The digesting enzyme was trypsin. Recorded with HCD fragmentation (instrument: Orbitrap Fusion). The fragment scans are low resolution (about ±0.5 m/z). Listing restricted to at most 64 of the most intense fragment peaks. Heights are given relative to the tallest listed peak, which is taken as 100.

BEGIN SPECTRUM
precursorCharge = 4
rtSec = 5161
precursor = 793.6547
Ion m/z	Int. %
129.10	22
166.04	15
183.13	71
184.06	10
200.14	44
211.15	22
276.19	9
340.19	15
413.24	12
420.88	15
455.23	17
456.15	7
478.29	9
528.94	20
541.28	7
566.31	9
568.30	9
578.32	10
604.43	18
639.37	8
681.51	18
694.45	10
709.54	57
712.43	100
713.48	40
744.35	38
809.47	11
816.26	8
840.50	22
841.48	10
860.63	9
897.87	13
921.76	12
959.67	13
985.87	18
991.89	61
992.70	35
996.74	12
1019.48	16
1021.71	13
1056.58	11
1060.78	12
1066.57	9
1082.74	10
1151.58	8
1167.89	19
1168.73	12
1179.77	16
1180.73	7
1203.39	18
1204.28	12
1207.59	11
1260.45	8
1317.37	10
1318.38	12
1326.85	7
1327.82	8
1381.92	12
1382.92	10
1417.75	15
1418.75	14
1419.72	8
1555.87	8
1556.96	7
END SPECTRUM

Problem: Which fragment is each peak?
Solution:
m/z 129.10: y1-H2O
m/z 183.13: b2-NH3
m/z 200.14: b2
m/z 276.19: y2
m/z 413.24: y3
m/z 420.88: y7²⁺
m/z 478.29: y8²⁺
m/z 528.94: y9²⁺
m/z 604.43: y10²⁺
m/z 694.45: y6-H2O
m/z 709.54: y12²⁺
m/z 712.43: y6
m/z 713.48: y6 M+1
m/z 840.50: y7
m/z 841.48: y7 M+1
m/z 897.87: y15²⁺
m/z 921.76: y24³⁺
m/z 991.89: y26³⁺
m/z 1056.58: y9
m/z 1082.74: y18²⁺
m/z 1167.89: y20²⁺
m/z 1203.39: y21²⁺
m/z 1207.59: y10
m/z 1317.37: y23²⁺
m/z 1381.92: y24²⁺
m/z 1417.75: y12
m/z 1418.75: y12 M+1

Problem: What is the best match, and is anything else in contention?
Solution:
* AQPLEDLAGLKELFQTPIC[+47.9847]TDKPTTHEK	highly likely, 90%

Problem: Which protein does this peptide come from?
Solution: Proliferation marker protein Ki-67 (MKI67, P46013), residues 2188 to 2215.